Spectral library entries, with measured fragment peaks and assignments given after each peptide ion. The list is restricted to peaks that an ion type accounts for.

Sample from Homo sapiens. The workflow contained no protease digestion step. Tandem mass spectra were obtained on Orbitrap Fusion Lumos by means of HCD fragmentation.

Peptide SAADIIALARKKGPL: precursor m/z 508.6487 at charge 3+
115.086;3 = internal AA-CO
131.081;63 = a2
143.081;2 = internal AA
155.081;2 = internal GP
159.076;40 = b2
187.071;2 = internal AD
201.123;4 = internal DI-CO
229.118;3 = internal DI
229.154;5 = y2
230.113;6 = b3
258.108;2 = internal AAD
286.175;6 = y3
300.155;7 = internal ADI
342.202;2 = internal DII
345.140;5 = b4
371.192;2 = internal AADI
413.239;4 = internal ADII
414.271;4 = y4
441.798;3 = y8++
477.316;12 = y9++
502.643;1 = p-H2O+++
502.976;1 = p-NH3+++
533.858;32 = y10++
542.366;1 = y5
590.400;25 = y11++
639.405;2 = y12-NH3++
647.914;44 = y12++
674.427;3 = y13-H2O++
674.924;5 = y13-NH3++
683.432;100 = y13++
698.464;2 = y6
718.951;10 = y14++
769.505;8 = y7
882.587;8 = y8
953.624;17 = y9
1066.709;6 = y10
P(correct): 0.99